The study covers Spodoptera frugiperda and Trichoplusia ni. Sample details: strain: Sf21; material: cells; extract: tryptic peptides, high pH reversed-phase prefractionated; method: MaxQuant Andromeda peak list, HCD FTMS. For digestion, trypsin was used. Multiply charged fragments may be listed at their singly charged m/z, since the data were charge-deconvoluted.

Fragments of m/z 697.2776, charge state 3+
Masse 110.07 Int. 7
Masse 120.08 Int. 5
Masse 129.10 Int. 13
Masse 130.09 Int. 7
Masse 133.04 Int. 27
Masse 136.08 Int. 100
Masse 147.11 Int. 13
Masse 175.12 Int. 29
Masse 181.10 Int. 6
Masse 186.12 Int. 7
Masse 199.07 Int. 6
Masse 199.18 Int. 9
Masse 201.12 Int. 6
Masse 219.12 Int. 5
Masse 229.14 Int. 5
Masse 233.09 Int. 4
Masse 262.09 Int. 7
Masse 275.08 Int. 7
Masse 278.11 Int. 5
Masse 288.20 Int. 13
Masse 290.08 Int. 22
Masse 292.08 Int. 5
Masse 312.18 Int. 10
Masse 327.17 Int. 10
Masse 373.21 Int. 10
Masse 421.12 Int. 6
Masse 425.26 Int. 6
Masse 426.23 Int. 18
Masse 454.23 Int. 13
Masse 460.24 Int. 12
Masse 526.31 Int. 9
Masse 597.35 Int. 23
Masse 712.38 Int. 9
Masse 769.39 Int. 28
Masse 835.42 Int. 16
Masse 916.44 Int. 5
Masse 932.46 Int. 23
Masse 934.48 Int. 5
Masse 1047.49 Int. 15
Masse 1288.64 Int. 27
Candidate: GGYC[Carbamidomethyl]EMC[Carbamidomethyl]NADYGDATLHR
P(correct): 99%
Modifications: carbamidomethylation on C4 and carbamidomethylation on C7
Calculated monoisotopic mass: 2088.8088 Da
Intensity explained: 61%
Cleavages seen: 10 of 17
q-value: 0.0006
Species: Spodoptera frugiperda
Order not fixed by the main ion series: G1-Y3, C4-A9
What each peak is: 110.07 [immonium H]; 133.04 [immonium C(cam)]; 136.08 [immonium Y]; 175.12 [y(1)]; 262.09 [internal-C[Carbamidomethyl]E-CO]; 275.08 [internal-C[Carbamidomethyl]N]; 278.11 [b(3)]; 290.08 [internal-C[Carbamidomethyl]E]; 292.08 [internal-MC[Carbamidomethyl]]; 312.18 [y(2)]; 421.12 [internal-C[Carbamidomethyl]EM]; 425.26 [y(3)]; 526.31 [y(4)]; 597.35 [y(5)]; 712.38 [y(6)]; 769.39 [y(7)]; 932.46 [y(8)]; 1047.49 [y(9)]